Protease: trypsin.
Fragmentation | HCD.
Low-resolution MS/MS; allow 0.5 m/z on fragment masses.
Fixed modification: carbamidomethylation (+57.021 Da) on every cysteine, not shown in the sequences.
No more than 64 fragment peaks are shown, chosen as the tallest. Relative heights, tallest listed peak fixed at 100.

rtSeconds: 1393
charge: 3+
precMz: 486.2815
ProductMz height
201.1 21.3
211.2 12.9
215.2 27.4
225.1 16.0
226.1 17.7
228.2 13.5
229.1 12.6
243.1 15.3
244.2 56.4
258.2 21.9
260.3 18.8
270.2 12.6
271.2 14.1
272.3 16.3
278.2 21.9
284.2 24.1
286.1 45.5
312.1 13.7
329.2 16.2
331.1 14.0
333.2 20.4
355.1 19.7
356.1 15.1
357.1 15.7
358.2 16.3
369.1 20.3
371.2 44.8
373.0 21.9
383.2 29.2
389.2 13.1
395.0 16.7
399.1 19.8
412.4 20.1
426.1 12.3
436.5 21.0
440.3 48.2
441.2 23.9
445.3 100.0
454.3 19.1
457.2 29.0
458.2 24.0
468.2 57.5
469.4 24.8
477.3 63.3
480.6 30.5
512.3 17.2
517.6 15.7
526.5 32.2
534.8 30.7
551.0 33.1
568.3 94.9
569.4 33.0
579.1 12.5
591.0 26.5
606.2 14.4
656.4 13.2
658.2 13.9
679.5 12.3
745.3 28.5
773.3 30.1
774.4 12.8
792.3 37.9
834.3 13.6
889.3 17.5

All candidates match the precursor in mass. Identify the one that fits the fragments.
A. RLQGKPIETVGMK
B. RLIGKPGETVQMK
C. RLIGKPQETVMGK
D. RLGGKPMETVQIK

Choose B, RLIGKPGETVQMK. Matched ions (b and y): 5 for A, 12 for B, 9 for C and 5 for D.

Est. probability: 99%
Interpreted peaks: y8++ (445.3); b5 (568.3); b4 (440.3); y7 (792.3); b5 isotope (569.4); b10++ (526.5); precursor-H2O+++ (480.6); b3 (383.2); y2 (278.2); b6++ (333.2); a3 (355.1); y8 (889.3); y5 (606.2); b2 (270.2); b8++ (426.1)